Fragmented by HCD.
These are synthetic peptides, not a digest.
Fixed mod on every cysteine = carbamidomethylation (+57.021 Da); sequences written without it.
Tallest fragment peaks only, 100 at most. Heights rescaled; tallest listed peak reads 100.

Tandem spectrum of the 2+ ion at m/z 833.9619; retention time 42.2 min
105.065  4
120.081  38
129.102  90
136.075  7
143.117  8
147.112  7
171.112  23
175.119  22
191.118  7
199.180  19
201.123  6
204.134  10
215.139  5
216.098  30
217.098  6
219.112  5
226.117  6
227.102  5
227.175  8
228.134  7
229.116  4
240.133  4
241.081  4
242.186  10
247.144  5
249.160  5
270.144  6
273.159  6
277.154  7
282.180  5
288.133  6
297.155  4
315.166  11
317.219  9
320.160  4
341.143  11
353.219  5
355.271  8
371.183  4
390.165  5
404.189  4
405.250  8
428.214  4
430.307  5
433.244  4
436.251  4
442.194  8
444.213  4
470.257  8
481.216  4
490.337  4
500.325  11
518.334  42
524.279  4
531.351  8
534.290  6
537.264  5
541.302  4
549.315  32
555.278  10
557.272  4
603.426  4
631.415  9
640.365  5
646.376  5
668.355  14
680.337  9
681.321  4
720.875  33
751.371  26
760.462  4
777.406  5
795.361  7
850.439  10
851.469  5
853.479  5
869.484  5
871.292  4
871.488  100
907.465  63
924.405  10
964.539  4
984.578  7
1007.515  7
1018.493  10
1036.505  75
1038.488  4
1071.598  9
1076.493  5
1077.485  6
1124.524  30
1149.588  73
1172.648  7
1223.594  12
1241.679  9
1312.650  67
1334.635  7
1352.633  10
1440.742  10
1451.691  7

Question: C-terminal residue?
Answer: The residue is arginine (R).

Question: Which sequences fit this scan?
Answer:
- LLKYIEGVSDFNLR (confidence 99%)

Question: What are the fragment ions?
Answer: F immonium (120.081), Y immonium (136.075), y1 (175.119), a2 (199.180), b2 (227.175), int. NL (228.134), int. LK (242.186), int. YI-CO (249.160), int. YI (277.154), b3 (355.271), int. LKY (405.250), a4 (490.337), b4-H2O (500.325), b4 (518.334), int. KYIE (534.290), y4 (549.315), a5 (603.426), b5 (631.415), y12++ (720.875), y6 (751.371), b6 (760.462), y7 (850.439), y8 (907.465), y9-H2O (1018.493), y9 (1036.505), y10 (1149.588), y11 (1312.650), y12 (1440.742)

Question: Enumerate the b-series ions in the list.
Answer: b2, b3, b4, b5 and b6.

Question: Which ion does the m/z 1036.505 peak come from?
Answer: The annotation at m/z 1036.505 is y9, which stands for the last 9 residues (EGVSDFNLR), charge 1+.

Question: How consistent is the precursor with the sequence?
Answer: The m/z should be 833.9618 in theory, so the error is +0.1 ppm.